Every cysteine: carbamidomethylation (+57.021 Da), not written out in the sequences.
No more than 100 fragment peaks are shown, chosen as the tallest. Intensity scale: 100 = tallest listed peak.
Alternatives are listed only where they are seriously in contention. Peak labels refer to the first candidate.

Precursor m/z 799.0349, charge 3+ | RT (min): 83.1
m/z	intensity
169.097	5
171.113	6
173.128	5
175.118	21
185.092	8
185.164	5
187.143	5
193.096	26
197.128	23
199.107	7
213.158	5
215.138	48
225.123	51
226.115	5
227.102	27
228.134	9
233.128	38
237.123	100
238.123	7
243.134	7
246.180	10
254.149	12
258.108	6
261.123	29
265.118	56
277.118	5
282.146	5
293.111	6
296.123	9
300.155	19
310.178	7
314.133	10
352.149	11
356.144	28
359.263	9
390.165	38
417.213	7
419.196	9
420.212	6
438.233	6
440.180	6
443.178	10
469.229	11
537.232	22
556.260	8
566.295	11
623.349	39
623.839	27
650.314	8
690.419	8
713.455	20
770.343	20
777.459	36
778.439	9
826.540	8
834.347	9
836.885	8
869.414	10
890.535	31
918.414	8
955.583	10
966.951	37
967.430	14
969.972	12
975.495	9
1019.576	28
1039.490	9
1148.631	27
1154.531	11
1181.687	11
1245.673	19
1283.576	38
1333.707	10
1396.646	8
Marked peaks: 310.178 y2 +YK | 438.233 y3 +Q | 566.295 y5 +GA | 1039.490 y9 | 1154.531 y10 +D | 1283.576 y11 +E | 1396.646 y12 +I | 836.885 y14++ +EF | 918.414 y15++ +Y | 966.951 y16++ +P | 243.134 b2 +EL | 300.155 b3 +G | 225.123 b2-H2O | 282.146 b3-H2O | 215.138 a2 | 390.165 internal PYE | 440.180 internal YEF | 537.232 internal PYEF | 650.314 internal PYEFI
Interpretation: ELGYPYEFIEDEESKGAQYK (confidence 0.99)
PTMs: none; Mass error: -3.1 ppm; Protein: Uncharacterized protein (PANT1444_LOCUS8815, A0A7S0EL18); Location: 101-120; Species: Phaeocystis antarctica; Order not fixed by the main ion series: E1-L2, E7-F8, E12-K15, G16-A17, Y19-K20
Probably mixed in: TYSPEEISAM[Oxidation]ILVK (2+, m/z 798.91): 246.180 y2 | 265.118 b2 | 352.149 b3 | 359.263 y3 | 690.419 y6 | 890.535 y8 | 1019.576 y9 | 1245.673 y11

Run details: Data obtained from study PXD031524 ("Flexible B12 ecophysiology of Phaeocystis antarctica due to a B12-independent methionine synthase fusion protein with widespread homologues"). The sample derives from Phaeocystis antarctica. The protease used was trypsin. The instrument in this experiment was Q Exactive.